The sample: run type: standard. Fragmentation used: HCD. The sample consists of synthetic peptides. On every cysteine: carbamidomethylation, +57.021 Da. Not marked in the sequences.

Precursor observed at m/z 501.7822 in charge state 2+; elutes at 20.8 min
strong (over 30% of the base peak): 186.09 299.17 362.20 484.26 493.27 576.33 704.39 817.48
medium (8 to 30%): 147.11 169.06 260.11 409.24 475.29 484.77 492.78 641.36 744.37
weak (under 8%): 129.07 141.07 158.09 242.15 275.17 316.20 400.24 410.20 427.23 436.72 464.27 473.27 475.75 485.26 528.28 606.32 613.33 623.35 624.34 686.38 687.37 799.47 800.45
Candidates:
1) GQLQTLSQK - 99%
Elemental formula: C42H75N13O15
Error: -0.7 ppm
Explained intensity: 86%
Cleavages seen: 8 of 8
Neutral mass: 1001.550 Da
Assignments:
y1 147.11
y2 275.17
y3 362.20
y4 475.29
y5 576.33
y6 704.39
y7 817.48
y7++ 409.24
y8++ 473.27
b2 186.09
b3 299.17
b4 427.23
b5 528.28
b6 641.36
y6-H2O 686.38
y6-NH3 687.37
y7-H2O 799.47
y7-NH3 800.45
y7-H2O++ 400.24
y8-H2O++ 464.27
b2-NH3 169.06
b4-NH3 410.20
b6-H2O 623.35
b6-NH3 624.34
a2 158.09
precursor-H2O++ 492.78
precursor-NH3++ 493.27
internal QL 242.15